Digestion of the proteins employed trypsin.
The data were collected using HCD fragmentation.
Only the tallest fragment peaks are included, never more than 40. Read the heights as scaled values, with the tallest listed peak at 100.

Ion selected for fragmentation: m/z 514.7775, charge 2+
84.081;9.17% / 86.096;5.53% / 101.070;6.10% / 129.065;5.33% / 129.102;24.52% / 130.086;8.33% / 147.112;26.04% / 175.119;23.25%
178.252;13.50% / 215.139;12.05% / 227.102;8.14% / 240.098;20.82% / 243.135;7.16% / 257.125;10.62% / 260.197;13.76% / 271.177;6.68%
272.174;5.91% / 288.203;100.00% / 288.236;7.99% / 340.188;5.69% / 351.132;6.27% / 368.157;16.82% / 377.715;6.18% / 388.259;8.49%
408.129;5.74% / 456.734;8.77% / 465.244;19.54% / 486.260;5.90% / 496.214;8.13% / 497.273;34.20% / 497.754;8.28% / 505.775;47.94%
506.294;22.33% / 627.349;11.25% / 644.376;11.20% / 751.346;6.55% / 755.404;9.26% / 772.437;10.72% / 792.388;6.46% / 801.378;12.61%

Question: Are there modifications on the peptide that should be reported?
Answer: No, there is none to report.

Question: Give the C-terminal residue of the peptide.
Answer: K, lysine.

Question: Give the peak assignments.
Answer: 147.112: y1 | 260.197: y2 | 388.259: y3 | 644.376: y5 | 772.437: y6 | 257.125: b2 | 129.102: y1-H2O | 130.086: y1-NH3 | 627.349: y5-NH3 | 755.404: y6-NH3 | 240.098: b2-NH3 | 368.157: b3-NH3 | 496.214: b4-NH3 | 751.346: b6-H2O | 101.070: a1 | 505.775: parent-H2O++ | 84.081: imm K-NH3 | 86.096: imm L/I

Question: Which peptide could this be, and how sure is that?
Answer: QQQQQQLK - very strong, 99%

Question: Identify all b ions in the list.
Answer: b2.

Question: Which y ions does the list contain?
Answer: y1, y2, y3, y5 and y6.